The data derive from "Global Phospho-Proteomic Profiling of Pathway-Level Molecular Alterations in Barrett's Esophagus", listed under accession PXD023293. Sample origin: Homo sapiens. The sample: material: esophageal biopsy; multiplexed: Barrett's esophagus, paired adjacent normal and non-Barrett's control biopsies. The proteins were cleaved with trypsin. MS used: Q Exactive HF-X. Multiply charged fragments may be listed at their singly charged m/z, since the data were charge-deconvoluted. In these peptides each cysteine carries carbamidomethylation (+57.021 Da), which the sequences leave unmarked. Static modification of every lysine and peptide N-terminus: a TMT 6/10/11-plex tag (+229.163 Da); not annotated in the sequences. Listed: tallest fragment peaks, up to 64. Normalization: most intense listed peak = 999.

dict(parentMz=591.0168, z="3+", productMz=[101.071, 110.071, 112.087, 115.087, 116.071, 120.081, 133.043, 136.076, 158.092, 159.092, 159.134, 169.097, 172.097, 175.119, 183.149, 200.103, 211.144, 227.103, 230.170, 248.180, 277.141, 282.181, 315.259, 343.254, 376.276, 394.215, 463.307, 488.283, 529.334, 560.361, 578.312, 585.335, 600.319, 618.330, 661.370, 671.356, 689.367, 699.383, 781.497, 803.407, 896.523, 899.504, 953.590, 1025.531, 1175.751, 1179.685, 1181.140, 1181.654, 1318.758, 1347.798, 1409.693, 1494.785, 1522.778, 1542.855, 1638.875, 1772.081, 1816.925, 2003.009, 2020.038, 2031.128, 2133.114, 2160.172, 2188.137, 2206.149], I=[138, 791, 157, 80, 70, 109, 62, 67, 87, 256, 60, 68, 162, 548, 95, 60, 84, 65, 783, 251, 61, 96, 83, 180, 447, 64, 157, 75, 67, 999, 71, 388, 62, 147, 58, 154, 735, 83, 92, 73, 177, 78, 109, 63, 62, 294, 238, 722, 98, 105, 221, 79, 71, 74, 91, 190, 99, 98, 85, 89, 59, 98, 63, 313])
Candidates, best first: {"EASTAPLAQIPSK": "99%"}
Explained intensity: 33%; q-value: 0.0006; From protein: Long-chain fatty acid transport protein 1 (SLC27A1, Q6PCB7); Location: 226-238; Organism: Homo sapiens; Observed mass: 1770.029 Da; Residues the ladder does not order: E1-T4, P6-L7, A8-I10
Interpreted peaks: 101.07 [Imm-Q]; 230.17 [intact tag]; 282.18 [internal APL]; 376.28 [y1+]; 463.31 [y2+]; 560.36 [y3+]; 600.32 [b4-H2O+]; 618.33 [b4+]; 661.37 [a5+]; 671.36 [b5-H2O+]; 689.37 [b5+]; 899.50 [b7+]